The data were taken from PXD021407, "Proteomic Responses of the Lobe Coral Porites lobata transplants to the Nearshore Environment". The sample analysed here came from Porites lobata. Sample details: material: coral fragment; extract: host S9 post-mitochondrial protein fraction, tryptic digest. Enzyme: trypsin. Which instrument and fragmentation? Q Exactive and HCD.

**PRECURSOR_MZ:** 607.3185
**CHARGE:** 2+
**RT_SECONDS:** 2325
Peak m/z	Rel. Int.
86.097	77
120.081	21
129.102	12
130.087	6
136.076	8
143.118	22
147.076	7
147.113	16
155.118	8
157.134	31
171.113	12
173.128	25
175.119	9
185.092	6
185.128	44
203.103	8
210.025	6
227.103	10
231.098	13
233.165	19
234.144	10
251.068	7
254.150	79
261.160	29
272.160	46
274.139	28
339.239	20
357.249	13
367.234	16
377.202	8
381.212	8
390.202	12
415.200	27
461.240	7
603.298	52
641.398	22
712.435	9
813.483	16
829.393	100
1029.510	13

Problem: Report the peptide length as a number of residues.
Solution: It contains 11 residues.

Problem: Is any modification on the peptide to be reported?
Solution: Negative.

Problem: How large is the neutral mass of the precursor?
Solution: In daltons, 1212.622, from (m/z − 1.00728) × 2.

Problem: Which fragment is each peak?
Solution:
mz,ion
86.097,L/I immonium
129.102,y1-H2O
130.087,y1-NH3
147.113,y1
157.134,a2
185.128,b2
203.103,int. ET-CO
227.103,int. PE
231.098,int. ET
254.150,b3-H2O
272.160,b3
367.234,b4-H2O
377.202,y3
415.200,y7 2+
603.298,y5
829.393,y7
1029.510,y9

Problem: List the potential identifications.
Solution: IASIPEPETEK, very high, 99%

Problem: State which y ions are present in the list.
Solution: y1, y3, y5, y7 and y9.

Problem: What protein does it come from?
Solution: Uncharacterized protein (PLOB_00023445, A0ABN8NPU8), residues 499 to 509.

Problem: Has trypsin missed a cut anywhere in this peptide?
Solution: No, none.